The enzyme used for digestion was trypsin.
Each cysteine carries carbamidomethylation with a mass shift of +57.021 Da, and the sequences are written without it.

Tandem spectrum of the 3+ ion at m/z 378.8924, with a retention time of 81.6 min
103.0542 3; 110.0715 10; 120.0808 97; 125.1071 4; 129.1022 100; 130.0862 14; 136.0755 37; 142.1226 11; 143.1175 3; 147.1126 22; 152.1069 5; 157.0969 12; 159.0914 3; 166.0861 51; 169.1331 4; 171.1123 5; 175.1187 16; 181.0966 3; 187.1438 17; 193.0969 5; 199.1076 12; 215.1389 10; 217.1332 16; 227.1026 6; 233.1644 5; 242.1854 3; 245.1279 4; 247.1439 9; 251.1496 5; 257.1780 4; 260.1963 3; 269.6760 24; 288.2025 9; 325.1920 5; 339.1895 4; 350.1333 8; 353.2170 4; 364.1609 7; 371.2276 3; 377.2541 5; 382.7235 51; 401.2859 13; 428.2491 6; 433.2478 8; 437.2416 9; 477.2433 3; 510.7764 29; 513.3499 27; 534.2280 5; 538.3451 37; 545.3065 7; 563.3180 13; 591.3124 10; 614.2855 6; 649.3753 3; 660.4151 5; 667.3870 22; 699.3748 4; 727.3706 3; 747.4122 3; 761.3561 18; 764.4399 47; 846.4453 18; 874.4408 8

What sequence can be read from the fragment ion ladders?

Neutral precursor mass: 1133.655 Da, from m/z 378.8924 at charge 3+.

y series, read from the C-terminus, starting from water plus a proton (19.018):
y1 175.1187: +156.1009 = R
y2 288.2025: +113.0838 = L/I
y3 401.2859: +113.0834 = L/I
y4 538.3451: +137.0592 = H
y5 667.3870: +129.0419 = E
y6 764.4399: +97.0529 = P
The whole peptide (MH+) lies 370.22 above the last y ion, matching a gap that this step does not resolve

Stepping through the b ions from the N-terminus, beginning from a proton (1.007):
b 157.0969: +156.0896 = a gap that could be R, or G + V
b 371.2276: +214.1307 = a gap that could be L/I + T

Reading, N- to C-terminus: (156.0896 Da)(214.1307 Da)PEHLLR (unresolved stretches are given as masses). Each L may be isoleucine.

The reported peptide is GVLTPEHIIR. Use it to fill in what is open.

- GV: calculated 156.090, observed 156.0896
- LT: calculated 214.132, observed 214.1307
Its calculated mass is 1133.656 Da, and the precursor gives 1133.655.

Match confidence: very high
Fragment assignments: Imm-H = 110.0715 | a(2) = 129.1022 | b(2) = 157.0969 | internal TP-CO = 171.1123 | y(1) = 175.1187 | internal TP-H2O = 181.0966 | internal LT-CO = 187.1438 | internal TP = 199.1076 | internal LT = 215.1389 | internal PE = 227.1026 | a(3) = 242.1854 | internal HI = 251.1496 | y(4)++ = 269.6760 | y(2) = 288.2025 | y(5)-H2O++ = 325.1920 | b(4)-H2O = 353.2170 | internal PEH = 364.1609 | b(4) = 371.2276 | y(6)++ = 382.7235 | y(3) = 401.2859 | y(7)++ = 433.2478 | internal PEHI = 477.2433 | y(4) = 538.3451 | y(5)-H2O = 649.3753 | y(5) = 667.3870 | y(6)-NH3 = 747.4122 | y(6) = 764.4399